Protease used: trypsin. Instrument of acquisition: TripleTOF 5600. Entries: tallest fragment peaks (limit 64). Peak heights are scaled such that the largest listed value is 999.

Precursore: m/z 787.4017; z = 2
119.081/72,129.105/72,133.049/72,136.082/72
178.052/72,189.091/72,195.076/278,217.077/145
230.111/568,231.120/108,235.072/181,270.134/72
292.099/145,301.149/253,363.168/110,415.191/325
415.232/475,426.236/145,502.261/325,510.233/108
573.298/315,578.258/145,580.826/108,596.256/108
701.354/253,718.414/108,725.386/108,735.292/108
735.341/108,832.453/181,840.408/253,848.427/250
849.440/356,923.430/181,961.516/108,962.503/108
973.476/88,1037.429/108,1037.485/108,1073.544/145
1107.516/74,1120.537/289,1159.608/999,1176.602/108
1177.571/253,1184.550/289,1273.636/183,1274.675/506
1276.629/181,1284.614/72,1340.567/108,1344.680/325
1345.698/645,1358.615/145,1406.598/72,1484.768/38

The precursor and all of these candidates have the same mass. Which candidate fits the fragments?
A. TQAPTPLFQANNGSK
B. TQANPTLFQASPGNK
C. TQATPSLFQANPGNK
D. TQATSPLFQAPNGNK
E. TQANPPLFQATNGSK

B

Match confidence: 99%
Ion assignments:
230.11	b_2
301.15	b_3
415.19	b_4
415.23	y_4
426.24	NPTL internal
502.26	y_5
573.30	y_6
596.26	b_6-NH3
701.35	y_7
848.43	y_8
961.52	y_9
1159.61	y_11
1273.64	y_12
1344.68	y_13